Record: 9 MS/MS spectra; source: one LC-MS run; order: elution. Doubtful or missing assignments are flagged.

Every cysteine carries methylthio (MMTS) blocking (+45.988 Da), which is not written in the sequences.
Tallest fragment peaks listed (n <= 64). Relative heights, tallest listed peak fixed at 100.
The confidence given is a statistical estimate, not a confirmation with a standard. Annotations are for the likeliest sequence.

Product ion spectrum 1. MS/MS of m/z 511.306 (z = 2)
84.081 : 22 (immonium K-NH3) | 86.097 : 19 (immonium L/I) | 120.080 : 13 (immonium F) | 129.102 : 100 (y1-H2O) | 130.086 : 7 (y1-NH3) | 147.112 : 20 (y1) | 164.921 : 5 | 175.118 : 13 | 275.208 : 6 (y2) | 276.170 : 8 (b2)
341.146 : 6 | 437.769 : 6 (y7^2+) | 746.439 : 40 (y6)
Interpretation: FKEQTLKK [0.90]
Bond coverage: 4 of 7

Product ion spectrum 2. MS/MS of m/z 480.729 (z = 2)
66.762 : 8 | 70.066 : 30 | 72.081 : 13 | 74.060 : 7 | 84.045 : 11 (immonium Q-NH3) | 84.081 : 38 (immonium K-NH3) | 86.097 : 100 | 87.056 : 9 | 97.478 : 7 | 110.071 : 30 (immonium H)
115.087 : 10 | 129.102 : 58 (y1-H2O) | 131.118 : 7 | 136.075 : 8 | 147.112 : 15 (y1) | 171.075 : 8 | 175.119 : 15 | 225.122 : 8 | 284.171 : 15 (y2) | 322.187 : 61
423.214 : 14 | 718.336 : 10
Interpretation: KQRCDHK [0.50]; alternatively other [0.50]

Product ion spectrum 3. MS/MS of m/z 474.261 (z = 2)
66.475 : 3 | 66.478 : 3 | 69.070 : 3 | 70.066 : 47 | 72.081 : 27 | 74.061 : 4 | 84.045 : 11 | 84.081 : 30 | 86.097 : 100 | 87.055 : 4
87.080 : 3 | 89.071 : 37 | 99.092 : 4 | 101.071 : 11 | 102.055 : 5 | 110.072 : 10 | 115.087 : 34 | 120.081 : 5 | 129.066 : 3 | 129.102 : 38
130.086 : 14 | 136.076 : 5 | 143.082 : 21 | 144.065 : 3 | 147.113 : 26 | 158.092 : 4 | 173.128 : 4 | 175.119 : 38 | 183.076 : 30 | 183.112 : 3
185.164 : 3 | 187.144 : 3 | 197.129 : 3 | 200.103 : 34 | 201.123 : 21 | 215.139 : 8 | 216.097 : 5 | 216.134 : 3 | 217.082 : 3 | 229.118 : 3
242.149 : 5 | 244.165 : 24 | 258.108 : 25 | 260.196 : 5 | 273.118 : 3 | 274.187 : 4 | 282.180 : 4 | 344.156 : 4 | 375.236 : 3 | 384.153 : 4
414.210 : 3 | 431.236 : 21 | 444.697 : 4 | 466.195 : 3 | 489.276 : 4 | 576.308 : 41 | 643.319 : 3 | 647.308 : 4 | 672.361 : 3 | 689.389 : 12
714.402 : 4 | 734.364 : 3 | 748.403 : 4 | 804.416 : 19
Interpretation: no peptide assigned

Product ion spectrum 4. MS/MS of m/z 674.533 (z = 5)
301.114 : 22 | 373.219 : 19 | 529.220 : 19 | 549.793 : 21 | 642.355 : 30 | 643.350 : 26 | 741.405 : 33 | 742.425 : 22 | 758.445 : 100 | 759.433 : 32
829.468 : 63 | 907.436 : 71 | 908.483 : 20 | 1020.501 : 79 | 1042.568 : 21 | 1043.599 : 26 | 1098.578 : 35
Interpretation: unidentified

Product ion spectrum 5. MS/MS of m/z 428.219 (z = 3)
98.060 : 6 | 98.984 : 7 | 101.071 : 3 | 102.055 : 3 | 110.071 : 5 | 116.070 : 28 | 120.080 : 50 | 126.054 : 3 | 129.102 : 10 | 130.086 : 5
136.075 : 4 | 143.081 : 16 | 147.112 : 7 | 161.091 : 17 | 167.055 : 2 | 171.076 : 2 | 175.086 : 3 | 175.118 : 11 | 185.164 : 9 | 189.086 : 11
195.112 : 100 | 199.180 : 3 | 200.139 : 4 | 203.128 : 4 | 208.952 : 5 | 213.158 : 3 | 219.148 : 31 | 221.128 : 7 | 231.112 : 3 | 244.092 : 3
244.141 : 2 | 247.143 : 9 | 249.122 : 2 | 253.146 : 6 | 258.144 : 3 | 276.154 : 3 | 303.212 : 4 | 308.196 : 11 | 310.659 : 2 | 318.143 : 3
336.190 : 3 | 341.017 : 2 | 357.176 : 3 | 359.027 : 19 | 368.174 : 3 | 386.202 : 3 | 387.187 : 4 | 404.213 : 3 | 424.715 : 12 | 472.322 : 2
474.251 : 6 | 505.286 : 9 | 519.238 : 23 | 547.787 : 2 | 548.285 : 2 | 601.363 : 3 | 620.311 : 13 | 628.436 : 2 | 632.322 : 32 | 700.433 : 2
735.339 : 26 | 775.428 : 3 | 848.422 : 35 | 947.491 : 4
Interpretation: no peptide assigned

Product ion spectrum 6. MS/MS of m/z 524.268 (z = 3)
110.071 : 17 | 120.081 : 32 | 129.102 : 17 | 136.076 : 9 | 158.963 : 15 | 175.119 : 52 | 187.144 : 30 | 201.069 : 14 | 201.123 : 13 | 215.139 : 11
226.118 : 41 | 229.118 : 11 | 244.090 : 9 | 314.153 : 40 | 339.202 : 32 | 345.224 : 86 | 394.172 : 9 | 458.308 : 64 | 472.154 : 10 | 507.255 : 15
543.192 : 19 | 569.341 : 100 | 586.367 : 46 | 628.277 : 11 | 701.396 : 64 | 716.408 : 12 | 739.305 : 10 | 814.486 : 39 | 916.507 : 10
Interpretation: no reliable match

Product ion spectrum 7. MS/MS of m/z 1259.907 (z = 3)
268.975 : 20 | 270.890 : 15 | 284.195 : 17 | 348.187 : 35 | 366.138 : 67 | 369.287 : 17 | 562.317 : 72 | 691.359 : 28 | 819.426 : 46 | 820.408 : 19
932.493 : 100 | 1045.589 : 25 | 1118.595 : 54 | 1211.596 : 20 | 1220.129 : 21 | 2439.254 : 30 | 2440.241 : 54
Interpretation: no reliable match

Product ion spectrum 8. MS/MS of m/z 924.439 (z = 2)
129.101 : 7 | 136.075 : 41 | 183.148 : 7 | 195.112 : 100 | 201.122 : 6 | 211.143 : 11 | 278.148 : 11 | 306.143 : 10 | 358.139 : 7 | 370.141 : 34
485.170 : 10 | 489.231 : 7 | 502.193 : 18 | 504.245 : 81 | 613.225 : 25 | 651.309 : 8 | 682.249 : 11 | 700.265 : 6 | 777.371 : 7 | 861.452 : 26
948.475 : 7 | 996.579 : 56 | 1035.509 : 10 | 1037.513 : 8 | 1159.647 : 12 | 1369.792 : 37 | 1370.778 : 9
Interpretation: no peptide assigned

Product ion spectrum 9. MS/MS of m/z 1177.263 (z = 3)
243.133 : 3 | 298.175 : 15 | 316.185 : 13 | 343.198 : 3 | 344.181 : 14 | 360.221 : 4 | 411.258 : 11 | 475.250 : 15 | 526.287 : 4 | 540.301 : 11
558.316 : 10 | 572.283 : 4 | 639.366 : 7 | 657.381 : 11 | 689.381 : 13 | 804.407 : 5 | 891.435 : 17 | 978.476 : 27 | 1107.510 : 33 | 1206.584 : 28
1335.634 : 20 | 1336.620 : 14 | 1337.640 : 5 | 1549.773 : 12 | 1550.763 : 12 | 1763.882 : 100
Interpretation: no reliable match

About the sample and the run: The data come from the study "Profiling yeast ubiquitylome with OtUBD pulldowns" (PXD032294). The sample is from Saccharomyces cerevisiae. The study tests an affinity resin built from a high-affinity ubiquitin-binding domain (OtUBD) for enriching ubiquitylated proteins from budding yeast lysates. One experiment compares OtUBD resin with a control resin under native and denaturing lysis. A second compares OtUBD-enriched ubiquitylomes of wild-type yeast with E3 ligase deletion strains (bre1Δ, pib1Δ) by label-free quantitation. Experimental condition: material: whole cell lysate, affinity pulldown eluate; medium: YPD; time: mid-exponential phase. Proteolysis was carried out with trypsin. The mass spectrometer was Q Exactive.